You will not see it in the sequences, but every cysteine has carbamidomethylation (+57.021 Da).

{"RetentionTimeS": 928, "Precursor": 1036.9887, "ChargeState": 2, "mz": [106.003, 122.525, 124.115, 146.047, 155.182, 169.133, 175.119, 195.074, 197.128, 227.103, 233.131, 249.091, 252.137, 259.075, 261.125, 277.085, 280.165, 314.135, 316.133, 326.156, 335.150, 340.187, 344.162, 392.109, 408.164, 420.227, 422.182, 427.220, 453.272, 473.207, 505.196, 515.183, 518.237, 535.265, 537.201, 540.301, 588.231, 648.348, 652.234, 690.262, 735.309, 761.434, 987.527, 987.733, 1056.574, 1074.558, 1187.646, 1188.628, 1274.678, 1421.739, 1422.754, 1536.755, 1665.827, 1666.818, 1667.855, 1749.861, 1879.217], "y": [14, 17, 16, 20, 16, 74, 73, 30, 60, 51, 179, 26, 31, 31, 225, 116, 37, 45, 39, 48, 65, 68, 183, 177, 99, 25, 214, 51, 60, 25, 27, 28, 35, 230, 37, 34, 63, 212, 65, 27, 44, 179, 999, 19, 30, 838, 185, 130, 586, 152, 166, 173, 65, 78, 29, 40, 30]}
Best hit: M[Oxidation]LM[Oxidation]EDFSLSPEIILSCR
Estimated confidence: 0.99
PTMs: oxidation on M1 and oxidation on M3
Elemental formula: C88H145N21O30S3
Bonds covered: 14 of 16
Observed mass: 2071.963 Da
Order not fixed by the main ion series: M1-L2, P10-E11
Assignments:
175.119 y1
197.128 b2-CH4SO
227.103 internal PE
233.131 a2
249.091 internal M[Oxidation]E-CO
259.075 internal M[Oxidation]E-H2O
261.125 b2
277.085 internal M[Oxidation]E
314.135 internal SPE
335.150 y2
340.187 internal PEI
344.162 b3-CH4SO
392.109 internal M[Oxidation]ED
408.164 b3
422.182 y3
427.220 internal LSPE
453.272 internal PEII
473.207 b4-CH4SO
505.196 internal LM[Oxidation]ED
518.237 y4-NH3
535.265 y4
537.201 b4
588.231 b5-CH4SO
648.348 y5
652.234 b5
761.434 y6
987.527 y8
1074.558 y9
1187.646 y10
1274.678 y11
1421.739 y12
1422.754 y12 isotope
1536.755 y13
1665.827 y14
1666.818 y14 isotope

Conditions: Peptides were produced with trypsin as the protease. The mass spectrometer used for acquisition was Orbitrap Fusion Lumos.